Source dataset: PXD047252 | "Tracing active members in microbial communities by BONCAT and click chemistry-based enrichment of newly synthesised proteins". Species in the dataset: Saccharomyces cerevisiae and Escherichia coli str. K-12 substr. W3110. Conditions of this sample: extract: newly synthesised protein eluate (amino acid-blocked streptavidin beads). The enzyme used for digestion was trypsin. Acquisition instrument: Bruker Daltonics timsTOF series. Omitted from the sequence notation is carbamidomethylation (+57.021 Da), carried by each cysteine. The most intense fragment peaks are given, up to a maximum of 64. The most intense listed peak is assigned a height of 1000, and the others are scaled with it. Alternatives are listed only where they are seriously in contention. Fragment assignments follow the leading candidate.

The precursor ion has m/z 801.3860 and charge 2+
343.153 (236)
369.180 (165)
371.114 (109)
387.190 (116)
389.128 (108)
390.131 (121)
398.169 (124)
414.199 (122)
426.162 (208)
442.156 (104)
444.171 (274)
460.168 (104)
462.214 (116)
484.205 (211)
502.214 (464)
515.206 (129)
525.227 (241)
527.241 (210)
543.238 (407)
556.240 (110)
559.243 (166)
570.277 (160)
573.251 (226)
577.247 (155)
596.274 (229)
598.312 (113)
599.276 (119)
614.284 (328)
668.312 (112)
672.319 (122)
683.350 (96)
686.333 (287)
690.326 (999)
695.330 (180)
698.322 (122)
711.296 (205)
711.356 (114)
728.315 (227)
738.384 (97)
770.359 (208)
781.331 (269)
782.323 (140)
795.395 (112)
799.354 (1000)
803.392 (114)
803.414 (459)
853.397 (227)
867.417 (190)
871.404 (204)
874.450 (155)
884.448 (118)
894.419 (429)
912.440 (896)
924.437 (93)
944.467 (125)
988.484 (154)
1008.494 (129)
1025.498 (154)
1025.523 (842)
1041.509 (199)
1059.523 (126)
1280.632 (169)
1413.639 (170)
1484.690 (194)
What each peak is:
- 462.214: y5
- 577.247: y6
- 690.326: y7
- 803.414: y8
- 874.450: y9
- 988.484: y10
- 1059.523: y11
- 444.171: b5
- 543.238: b6
- 614.284: b7
- 728.315: b8
- 799.354: b9
- 912.440: b10
- 1025.523: b11
- 1413.639: b15
- 1484.690: b16
- 387.190: y4-H2O
- 559.243: y6-H2O
- 672.319: y7-H2O
- 1041.509: y11-H2O
- 426.162: b5-H2O
- 525.227: b6-H2O
- 596.274: b7-H2O
- 711.296: b8-NH3
- 782.323: b9-NH3
- 894.419: b10-H2O
- 1008.494: b11-NH3
- 1280.632: b14-H2O
- 884.448: a10
- 389.128: internal DGTD
Likeliest peptide: AEAGDVANAILDGTDAV
Probability correct: 99%
Close rivals: nothing close
Monoisotopic mass: 1600.7580 Da
Precursor error: -0.4 ppm
Backbone bonds with an ion: 10 of 16
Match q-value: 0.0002
Organism: Escherichia coli
Precursor neutral mass: 1600.757 Da
Peptide ends: one end was not made by the enzyme
Residues whose order the peaks leave open: A1-D5, G13-D15